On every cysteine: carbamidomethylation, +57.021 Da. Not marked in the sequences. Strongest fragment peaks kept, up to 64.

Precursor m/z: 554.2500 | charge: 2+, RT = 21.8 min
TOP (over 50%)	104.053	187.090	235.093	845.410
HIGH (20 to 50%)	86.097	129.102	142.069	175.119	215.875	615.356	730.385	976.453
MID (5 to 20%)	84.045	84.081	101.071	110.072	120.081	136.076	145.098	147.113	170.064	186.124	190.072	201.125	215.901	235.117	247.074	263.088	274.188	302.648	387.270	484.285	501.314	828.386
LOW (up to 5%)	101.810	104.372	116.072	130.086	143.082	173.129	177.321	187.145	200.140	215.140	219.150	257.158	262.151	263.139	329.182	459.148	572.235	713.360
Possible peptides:
1) MMDDNNLVR (high)
Modifications: none
Mass error: +0.5 ppm
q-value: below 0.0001
Protein match: Calcium-transporting ATPase (EmuJ_001191500, A0A068XUQ1)
Protein positions: 426-434
Organism: Echinococcus multilocularis
Precursor neutral mass: 1106.485 Da
Order not shown by the fragments: none
Matched peaks: L/I immonium at 86.097, M immonium at 104.053, y1 at 175.119, a2 at 235.093, internal-MD at 247.074, y2-17 at 257.158, b2 at 263.088, y2 at 274.188, y3 at 387.270, internal-DDNN at 459.148, y4-17 at 484.285, y4 at 501.314, y5 at 615.356, y6-17 at 713.360, y6 at 730.385, y7-17 at 828.386, y7 at 845.410, y8 at 976.453

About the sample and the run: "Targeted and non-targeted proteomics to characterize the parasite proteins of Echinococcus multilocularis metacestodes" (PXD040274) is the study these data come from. Taxonomy: Echinococcus multilocularis. Sample details: material: metacestode vesicle tissue; method: nanoLC C18, Q Exactive, data-dependent label-free. Digest: trypsin. These are HCD spectra.